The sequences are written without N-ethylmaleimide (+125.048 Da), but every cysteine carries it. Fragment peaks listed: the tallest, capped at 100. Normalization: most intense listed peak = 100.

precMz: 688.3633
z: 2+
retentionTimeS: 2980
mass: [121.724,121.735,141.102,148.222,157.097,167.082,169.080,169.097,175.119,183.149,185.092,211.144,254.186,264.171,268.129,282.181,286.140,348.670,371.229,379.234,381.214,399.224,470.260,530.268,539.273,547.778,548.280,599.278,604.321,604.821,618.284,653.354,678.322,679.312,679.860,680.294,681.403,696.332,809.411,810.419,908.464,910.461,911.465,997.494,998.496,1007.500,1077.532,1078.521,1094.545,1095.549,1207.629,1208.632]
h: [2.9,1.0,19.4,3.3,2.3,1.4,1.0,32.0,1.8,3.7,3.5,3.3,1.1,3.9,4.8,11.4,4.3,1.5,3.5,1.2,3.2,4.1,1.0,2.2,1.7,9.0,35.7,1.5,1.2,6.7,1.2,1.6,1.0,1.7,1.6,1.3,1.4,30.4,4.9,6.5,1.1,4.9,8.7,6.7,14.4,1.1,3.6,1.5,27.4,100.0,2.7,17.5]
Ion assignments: 175.12: y1, 599.28: y5, 696.33: y6, 348.67: y6(2+), 809.41: y7, 910.46: y8, 997.49: y9, 1094.55: y10, 547.78: y10(2+), 1207.63: y11, 604.32: y11(2+), 169.10: b2, 282.18: b3, 379.23: b4, 678.32: y6-H2O, 264.17: b3-H2O, 141.10: a2, 254.19: a3, 157.10: internal-PS-CO, 167.08: internal-PS-H2O, 183.15: internal-PL-CO, 185.09: internal-PS, 211.14: internal-PL, 268.13: internal-PST-H2O, 286.14: internal-PST, 399.22: internal-LPST
Ranking:
1. APLPSTLPSSYSR [0.99]
Modified residues: none; Calculated mass: 1374.7143 Da; Backbone bonds with an ion: 8 of 12; Precursor neutral mass: 1374.712 Da

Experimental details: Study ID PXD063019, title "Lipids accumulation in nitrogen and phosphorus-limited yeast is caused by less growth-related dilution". Organisms in this study: Yarrowia lipolytica and Rhodotorula toruloides. The sample: strain: IFO0880; material: cells; method: label-free data-dependent acquisition, Orbitrap Fusion Lumos. The enzyme used for digestion was trypsin. Which fragmentation method? HCD.